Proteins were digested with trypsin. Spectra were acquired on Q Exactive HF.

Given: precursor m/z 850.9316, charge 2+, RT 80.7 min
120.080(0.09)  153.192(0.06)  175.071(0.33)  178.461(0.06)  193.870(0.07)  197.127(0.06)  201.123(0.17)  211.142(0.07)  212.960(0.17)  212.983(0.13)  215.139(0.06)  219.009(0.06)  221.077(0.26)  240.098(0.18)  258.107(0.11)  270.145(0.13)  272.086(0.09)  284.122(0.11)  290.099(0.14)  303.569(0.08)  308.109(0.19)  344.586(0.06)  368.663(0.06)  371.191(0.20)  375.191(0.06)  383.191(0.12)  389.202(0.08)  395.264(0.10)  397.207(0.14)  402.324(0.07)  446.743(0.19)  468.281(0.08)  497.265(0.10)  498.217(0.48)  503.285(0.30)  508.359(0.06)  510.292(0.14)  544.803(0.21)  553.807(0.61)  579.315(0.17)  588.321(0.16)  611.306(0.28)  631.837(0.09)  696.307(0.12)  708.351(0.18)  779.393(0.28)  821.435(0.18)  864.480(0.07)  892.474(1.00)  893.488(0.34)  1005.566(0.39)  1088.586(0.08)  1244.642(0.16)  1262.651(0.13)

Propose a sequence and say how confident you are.
IPADVDPLAITSSLSSD
Confidence in the match: 99%

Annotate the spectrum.
b2 at 211.142 | y2 at 221.077 | int(PAD) at 284.122 | y3-H2O at 290.099 | y3 at 308.109 | int(PADV) at 383.191 | int(ITSS) at 389.202 | int(PLAI) at 395.264 | b4 at 397.207 | int(PADVD) at 498.217 | b6 at 611.306 | y7 at 696.307 | b7 at 708.351 | b8 at 821.435 | a9 at 864.480 | b9 at 892.474 | b10 at 1005.566 | b11-H2O at 1088.586 | b13-H2O at 1262.651

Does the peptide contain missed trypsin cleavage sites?
No site was missed.

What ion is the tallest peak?
m/z 892.474 = b9; the first 9 residues (IPADVDPLA), charge 1+.